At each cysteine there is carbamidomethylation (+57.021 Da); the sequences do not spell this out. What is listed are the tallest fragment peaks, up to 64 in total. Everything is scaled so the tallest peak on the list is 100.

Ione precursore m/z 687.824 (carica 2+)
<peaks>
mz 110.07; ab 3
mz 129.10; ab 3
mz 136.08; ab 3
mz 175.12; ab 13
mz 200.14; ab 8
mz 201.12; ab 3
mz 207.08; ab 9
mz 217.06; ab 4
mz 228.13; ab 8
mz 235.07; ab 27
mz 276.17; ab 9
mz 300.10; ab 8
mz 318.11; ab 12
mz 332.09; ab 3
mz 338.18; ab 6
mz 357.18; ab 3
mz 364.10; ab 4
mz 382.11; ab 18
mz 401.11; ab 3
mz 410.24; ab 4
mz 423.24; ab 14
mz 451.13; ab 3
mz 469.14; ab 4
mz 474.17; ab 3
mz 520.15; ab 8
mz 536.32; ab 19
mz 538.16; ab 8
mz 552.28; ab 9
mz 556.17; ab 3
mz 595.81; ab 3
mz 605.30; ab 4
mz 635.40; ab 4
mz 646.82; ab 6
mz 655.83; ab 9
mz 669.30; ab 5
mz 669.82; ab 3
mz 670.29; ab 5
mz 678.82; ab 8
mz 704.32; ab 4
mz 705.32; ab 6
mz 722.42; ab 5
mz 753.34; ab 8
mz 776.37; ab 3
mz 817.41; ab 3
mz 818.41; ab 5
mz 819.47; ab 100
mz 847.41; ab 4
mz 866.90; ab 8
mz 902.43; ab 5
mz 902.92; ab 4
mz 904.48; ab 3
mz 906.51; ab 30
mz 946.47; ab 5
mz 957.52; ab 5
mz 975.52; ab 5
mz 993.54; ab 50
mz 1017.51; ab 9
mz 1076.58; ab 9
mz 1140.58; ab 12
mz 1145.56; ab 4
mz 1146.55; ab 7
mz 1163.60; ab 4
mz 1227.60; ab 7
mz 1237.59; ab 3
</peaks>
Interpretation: M(ox)SM(ox)SSPSVLFTR (prob. 0.99)
Modifications: oxidation on M1 and oxidation on M3
Backbone bonds with an ion: 10 of 11
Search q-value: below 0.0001
Explained peaks: y7 819.47; y9 993.54; y8 906.51; b2 235.07; y4 536.32; b3 382.11; y3 423.24; y1 175.12; y10 1140.58; b3-CH4SO 318.11; p-CH4SO++ 655.83; a2 207.08; y10-CH4SO 1076.58; y2 276.17; b5-H2O 538.16; p-H2O++ 678.82; y11 1227.60; y6 722.42; y9-H2O 975.52; b3-H2O 364.10; y11-H2O++ 605.30; b4 469.14; y11-CH4SO 1163.60; b2-H2O 217.06; y7++ 410.24; b4-H2O 451.13; b5 556.17

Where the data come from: Sample origin: Scophthalmus maximus. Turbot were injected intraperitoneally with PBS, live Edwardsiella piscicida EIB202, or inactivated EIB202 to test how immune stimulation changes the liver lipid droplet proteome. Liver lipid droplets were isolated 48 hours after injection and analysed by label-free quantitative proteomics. Experimental condition: material: liver lipid droplets; time: 48 hours post-injection; treatment: PBS injection (control). The digest was prepared with trypsin. The measurements used Q Exactive HF as the mass spectrometer and HCD for fragmentation.